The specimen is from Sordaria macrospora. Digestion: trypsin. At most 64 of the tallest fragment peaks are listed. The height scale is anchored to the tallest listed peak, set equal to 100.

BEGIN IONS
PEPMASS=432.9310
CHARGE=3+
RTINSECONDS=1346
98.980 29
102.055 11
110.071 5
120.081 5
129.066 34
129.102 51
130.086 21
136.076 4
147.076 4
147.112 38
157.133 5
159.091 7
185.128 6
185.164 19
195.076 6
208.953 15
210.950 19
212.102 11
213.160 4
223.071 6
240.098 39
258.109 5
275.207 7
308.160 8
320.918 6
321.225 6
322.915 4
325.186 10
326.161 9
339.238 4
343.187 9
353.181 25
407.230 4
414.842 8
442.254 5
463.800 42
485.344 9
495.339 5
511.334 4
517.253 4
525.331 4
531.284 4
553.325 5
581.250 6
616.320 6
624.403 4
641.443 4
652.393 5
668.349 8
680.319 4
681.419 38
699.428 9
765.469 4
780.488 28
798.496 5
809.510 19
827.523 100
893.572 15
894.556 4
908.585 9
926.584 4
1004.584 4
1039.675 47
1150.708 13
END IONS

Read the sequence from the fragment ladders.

The 3+ precursor ion, m/z 432.9310, has neutral mass 1295.771 Da.

y ions, from the C-terminus, starting at water plus a proton (19.018):
y1 147.112: +128.094 = K
y2 275.207: +128.095 = K
y4 485.344: +210.137 = a gap consistent with L/I + P
y5 641.443: +156.099 = R
y6 827.523: +186.080 = W
y7 926.584: +99.061 = V
y8 1039.675: +113.091 = L/I
From the last y ion to the intact peptide (MH+): 257.10 = a gap consistent with A + W, or E + Q

Partial sequence: [257.10 Da]LVWR[210.137 Da]KK. Mass does not tell L from I, so L stands for either.

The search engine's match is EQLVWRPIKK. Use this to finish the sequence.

- EQ: calculated 257.101, observed 257.10
- PI: calculated 210.137, observed 210.137
Total: 1295.771 Da calculated, 1295.771 Da from the precursor.

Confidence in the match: 99%
Assigned peaks:
a1: 102.06
y1-H2O: 129.10
y1-NH3: 130.09
y1: 147.11
W immonium: 159.09
LV-CO internal: 185.16
LV internal: 213.16
b2-H2O: 240.10
b2: 258.11
y2: 275.21
y5++: 321.23
PIK internal: 339.24
WR internal: 343.19
b3-H2O: 353.18
VWR internal: 442.25
y7++: 463.80
y4: 485.34
RPIK internal: 495.34
WRPI internal: 553.33
y5: 641.44
y6: 827.52
y7: 926.58
y8: 1039.68
y9-NH3: 1150.71